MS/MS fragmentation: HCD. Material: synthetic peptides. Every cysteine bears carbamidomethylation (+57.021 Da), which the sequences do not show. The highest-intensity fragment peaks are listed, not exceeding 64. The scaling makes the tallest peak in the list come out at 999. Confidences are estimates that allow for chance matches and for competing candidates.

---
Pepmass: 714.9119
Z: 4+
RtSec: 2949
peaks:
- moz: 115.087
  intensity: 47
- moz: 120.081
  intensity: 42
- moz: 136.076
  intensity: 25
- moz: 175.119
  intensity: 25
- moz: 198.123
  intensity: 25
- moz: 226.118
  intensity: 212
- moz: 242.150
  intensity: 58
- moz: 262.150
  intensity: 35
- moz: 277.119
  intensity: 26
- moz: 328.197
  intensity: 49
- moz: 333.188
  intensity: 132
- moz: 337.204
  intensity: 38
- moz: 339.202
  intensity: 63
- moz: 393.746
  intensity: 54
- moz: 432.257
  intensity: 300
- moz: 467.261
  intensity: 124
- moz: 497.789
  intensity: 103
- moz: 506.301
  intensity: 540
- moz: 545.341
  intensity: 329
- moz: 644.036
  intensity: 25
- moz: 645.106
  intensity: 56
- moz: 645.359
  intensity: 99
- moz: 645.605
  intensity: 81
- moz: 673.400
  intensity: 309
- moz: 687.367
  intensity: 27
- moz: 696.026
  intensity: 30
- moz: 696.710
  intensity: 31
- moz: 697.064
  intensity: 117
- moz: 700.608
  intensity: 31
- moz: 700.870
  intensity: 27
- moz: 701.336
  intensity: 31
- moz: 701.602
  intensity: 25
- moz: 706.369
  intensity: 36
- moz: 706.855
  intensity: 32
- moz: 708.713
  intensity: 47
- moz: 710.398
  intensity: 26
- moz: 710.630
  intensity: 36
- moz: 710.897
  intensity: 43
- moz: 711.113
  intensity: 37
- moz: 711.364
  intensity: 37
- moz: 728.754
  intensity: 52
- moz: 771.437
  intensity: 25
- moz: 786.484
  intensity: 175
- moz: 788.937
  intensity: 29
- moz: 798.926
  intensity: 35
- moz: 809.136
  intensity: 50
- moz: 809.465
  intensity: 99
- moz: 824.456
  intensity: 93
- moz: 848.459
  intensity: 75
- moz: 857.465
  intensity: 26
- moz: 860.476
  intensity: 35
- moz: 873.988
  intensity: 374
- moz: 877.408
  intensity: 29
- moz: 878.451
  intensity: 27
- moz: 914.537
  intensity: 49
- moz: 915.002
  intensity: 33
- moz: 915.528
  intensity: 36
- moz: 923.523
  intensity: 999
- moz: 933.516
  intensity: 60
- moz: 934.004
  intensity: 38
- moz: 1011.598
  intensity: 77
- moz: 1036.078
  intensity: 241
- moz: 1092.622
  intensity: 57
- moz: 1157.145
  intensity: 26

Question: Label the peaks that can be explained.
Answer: [(175.119, "y1 +R"), (262.150, "y2 +S"), (333.188, "y3 +A"), (432.257, "y4 +V"), (545.341, "y5 +L"), (673.400, "y6 +Q"), (337.204, "y6(2+)"), (786.484, "y7 +L"), (393.746, "y7(2+)"), (914.537, "y8 +Q"), (1011.598, "y9 +P"), (506.301, "y9(2+)"), (788.937, "b14(2+)"), (824.456, "b15(2+) +A"), (873.988, "b16(2+) +V"), (923.523, "b17(2+) +V"), (1036.078, "b19(2+) +PQ"), (1092.622, "b20(2+) +L"), (728.754, "b20(3+)"), (771.437, "b21(3+) +Q"), (809.136, "b22(3+) +L"), (328.197, "y6-H2O(2+)"), (915.002, "b17-NH3(2+)"), (198.123, "PQ-CO internal"), (226.118, "PQ internal"), (242.150, "QL internal"), (339.202, "PQL internal"), (467.261, "PQLQ internal"), (809.465, "b22(3+) isotope")]

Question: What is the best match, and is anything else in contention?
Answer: MEIRLVVNGNLVHTAVVPQLQLVASR (almost certain)

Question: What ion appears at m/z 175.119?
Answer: It is y1 at m/z 175.119: the last residue (R), charge 1+.

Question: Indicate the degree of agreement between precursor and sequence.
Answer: Taking 714.9115 as the calculated m/z, the error equals +0.6 ppm.